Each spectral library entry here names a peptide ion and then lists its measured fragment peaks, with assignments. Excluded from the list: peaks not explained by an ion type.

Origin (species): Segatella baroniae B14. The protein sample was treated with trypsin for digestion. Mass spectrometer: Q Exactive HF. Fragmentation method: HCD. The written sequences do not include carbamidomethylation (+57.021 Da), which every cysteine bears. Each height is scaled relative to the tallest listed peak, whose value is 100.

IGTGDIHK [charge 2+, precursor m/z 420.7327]
74.061 | 4 [Imm-T]
84.081 | 18 [Imm-K-NH3]
86.097 | 100 [Imm-L/I]
110.072 | 8 [Imm-H]
129.103 | 13 [y1-H2O]
130.087 | 5 [y1-NH3]
131.082 | 1 [internal-GT-CO]
143.118 | 5 [a2]
147.113 | 7 [y1]
159.077 | 2 [internal-GT]
171.113 | 11 [b2]
251.150 | 3 [internal-IH]
266.162 | 7 [y2-H2O]
274.105 | 1 [internal-TGD]
284.172 | 15 [y2]
326.675 | 5 [y6-H2O 2+]
331.127 | 1 [internal-GTGD]
335.680 | 4 [y6 2+]
355.186 | 8 [y7-H2O 2+]
364.192 | 3 [y7 2+]
379.247 | 1 [y3-H2O]
397.256 | 7 [y3]
411.728 | 3 [precursor-H2O 2+]
423.199 | 1 [internal-GDIH]
426.200 | 2 [b5-H2O]
512.285 | 2 [y4]
551.298 | 1 [y5-H2O]
569.304 | 7 [y5]
670.355 | 6 [y6]
709.363 | 7 [y7-H2O]
727.375 | 19 [y7]
How sure: confident

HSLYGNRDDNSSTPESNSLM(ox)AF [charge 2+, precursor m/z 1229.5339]
219.079 | 12 [internal-M(ox)A]
225.098 | 29 [b2]
338.182 | 14 [b3]
384.155 | 22 [y3]
501.246 | 11 [b4]
515.208 | 10 [internal-PESNS]
785.354 | 9 [y7]
837.362 | 10 [b15 2+]
928.898 | 11 [b17-H2O 2+]
937.896 | 17 [b17 2+]
943.432 | 24 [b8]
947.444 | 31 [y9-CH4SO]
972.408 | 31 [b18-H2O 2+]
981.412 | 45 [b18 2+]
1011.443 | 81 [y9]
1028.951 | 35 [b19-H2O 2+]
1037.955 | 36 [b19 2+]
1058.464 | 52 [b9]
1102.472 | 11 [b20-H2O 2+]
1102.966 | 21 [b20-NH3 2+]
1111.476 | 51 [b20 2+]
1138.482 | 11 [b21-NH3 2+]
1146.993 | 35 [b21 2+]
1172.507 | 15 [b10]
1197.534 | 91 [precursor-CH4SO 2+]
1220.530 | 38 [precursor-H2O 2+]
1259.542 | 16 [b11]
1328.560 | 14 [b12-H2O]
1346.569 | 19 [b12]
1419.623 | 30 [a13]
1429.605 | 68 [b13-H2O]
1447.617 | 100 [b13]
1673.713 | 39 [b15]
1742.736 | 10 [b16-H2O]
1874.782 | 17 [b17]
1893.808 | 10 [y18-CH4SO]
1957.812 | 14 [y18]
2046.912 | 10 [a19]
2056.874 | 11 [b19-H2O]
2074.907 | 15 [b19]
2120.864 | 13 [y19]
2233.988 | 10 [y20]
How sure: confident